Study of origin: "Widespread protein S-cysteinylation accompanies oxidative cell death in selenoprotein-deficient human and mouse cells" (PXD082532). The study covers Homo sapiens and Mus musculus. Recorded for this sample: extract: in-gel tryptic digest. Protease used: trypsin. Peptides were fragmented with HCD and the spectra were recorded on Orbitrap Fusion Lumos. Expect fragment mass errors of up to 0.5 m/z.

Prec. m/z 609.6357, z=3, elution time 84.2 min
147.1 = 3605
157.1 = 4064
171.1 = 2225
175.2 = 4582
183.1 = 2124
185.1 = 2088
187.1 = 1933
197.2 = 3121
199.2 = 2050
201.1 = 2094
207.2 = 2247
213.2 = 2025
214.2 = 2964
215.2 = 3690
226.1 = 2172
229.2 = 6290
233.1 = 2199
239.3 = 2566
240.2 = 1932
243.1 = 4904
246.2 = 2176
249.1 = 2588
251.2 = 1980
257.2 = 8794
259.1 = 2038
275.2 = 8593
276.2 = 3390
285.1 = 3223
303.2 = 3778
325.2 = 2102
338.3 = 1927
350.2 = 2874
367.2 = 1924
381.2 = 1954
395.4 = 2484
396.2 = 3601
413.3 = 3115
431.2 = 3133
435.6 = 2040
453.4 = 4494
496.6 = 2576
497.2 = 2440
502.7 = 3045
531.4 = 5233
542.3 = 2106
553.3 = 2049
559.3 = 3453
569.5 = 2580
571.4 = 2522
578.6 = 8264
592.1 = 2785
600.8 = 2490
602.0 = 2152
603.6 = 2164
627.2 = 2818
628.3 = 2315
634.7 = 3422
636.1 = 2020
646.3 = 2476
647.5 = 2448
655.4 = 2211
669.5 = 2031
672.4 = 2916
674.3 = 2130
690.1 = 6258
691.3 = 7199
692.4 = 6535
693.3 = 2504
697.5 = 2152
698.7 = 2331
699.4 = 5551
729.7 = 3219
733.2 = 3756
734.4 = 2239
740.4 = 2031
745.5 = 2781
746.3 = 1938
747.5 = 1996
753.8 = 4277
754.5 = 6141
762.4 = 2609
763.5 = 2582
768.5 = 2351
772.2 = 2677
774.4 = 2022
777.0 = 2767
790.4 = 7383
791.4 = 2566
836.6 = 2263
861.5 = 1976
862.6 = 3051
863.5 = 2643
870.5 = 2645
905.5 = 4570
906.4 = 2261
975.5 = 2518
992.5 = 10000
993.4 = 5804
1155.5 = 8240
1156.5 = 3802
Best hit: (ac)-LFQQIYSDGSDEVKR 65%
Neutral mass: 1825.885 Da
Fragment annotation:
- 175.2: y1 +R
- 531.4: y4 +EVK
- 646.3: y5 +D
- 367.2: y6^2 +S
- 790.4: y7 +G
- 396.2: y7^2
- 905.5: y8 +D
- 453.4: y8^2
- 992.5: y9 +S
- 1155.5: y10 +Y
- 578.6: y10^2
- 634.7: y11^2 +I
- 836.6: y14^2 +FQQ
- 431.2: b3 +(ac)-LFQ
- 559.3: b4 +Q
- 672.4: b5 +I
- 413.3: b3-H2O
- 542.3: b4-NH3
- 655.4: b5-NH3
- 275.2: a2
- 285.1: b2-H2O or y2-H2O
- 303.2: y2 or b2
- 791.4: y7 isotope
- 906.4: y8 isotope
- 993.4: y9 isotope
- 1156.5: y10 isotope